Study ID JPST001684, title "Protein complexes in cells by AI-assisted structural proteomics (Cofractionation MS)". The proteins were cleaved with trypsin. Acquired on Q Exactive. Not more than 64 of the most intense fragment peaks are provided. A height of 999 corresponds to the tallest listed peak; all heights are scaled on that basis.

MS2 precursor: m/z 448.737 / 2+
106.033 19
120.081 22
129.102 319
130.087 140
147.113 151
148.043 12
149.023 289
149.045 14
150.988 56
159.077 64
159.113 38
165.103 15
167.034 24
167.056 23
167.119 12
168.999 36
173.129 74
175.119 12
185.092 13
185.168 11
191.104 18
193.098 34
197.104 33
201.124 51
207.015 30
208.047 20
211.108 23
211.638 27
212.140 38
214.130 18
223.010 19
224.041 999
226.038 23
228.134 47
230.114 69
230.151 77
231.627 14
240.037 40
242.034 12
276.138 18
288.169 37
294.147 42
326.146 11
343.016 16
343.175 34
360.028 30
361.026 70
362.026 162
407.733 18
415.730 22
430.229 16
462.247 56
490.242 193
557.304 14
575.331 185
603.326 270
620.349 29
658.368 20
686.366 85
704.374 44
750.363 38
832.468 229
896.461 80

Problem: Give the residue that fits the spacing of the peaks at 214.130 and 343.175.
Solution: Gap of 129.045 observed, consistent with residue mass 129.043 for glutamate (E).

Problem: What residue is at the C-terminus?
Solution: That is lysine (K).

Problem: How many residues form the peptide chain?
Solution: 7 residues long.

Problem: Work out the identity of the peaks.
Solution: y1 = 147.113, y2 = 294.147, b2 = 214.130, b3 = 343.175, b4 = 490.242, b5 = 603.326, b6 = 750.363, y1-H2O = 129.102, y1-NH3 = 130.087, y2-CH4SO = 230.151, y2-H2O = 276.138, b2-NH3 = 197.104, b3-NH3 = 326.146, b6-CH4SO = 686.366, a4 = 462.247, a5 = 575.331, F immonium = 120.081

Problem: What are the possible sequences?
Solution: GREFIM(ox)K
Assignment confidence: very strong, 99%

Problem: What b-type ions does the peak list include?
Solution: b2, b3, b4, b5 and b6.

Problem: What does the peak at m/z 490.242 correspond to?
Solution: m/z 490.242 corresponds to b4, i.e. the first 4 residues (GREF), charge 1+.